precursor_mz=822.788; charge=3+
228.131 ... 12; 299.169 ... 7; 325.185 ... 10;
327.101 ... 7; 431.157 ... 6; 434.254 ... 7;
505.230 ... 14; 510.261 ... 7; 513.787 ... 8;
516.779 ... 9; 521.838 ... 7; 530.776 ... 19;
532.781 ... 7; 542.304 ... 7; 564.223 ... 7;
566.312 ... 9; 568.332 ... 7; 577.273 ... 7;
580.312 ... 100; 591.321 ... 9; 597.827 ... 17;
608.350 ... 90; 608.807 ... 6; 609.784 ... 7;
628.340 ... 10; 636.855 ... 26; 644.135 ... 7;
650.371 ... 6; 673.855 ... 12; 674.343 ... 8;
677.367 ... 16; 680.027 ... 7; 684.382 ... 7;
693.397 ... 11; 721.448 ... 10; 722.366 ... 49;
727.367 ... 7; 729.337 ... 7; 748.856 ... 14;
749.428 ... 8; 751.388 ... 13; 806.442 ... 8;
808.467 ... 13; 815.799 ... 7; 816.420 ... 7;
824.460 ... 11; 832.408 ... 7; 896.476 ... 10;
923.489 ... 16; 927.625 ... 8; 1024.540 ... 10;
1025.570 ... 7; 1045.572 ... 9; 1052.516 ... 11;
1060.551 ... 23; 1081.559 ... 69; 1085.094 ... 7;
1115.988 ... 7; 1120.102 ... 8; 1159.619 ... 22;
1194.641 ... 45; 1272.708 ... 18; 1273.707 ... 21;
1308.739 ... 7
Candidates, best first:
1) [Carbamidomethyl]-GLAIQHPGTQVLIGTDSIPNLHK 45%
Labelled peaks:
  580.312 b11^2
  608.350 y5
  1081.559 y10
  1194.641 y11
  636.855 b12^2
  1060.551 b10
  1159.619 b11
  1273.707 b12+i
  530.776 b10^2
  1272.708 b12
  597.827 y11^2
  923.489 y8
  677.367 b6
  808.467 y7
  228.131 b2
  693.397 b13^2
  325.185 IPN internal
  628.340 b12-17^2
  1024.540 y9
  591.321 y5-17
  1120.102 y21^2
  684.382 b13-18^2
  299.169 b3

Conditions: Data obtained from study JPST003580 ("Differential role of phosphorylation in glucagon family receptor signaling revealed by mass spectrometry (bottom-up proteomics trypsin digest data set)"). Sample from Homo sapiens. Sample conditions: strain: FreeStyle 293-F; material: cells; treatment: glucagon (1-29); dose: 1 µM; time: 10 min. Peptides were produced with trypsin as the protease.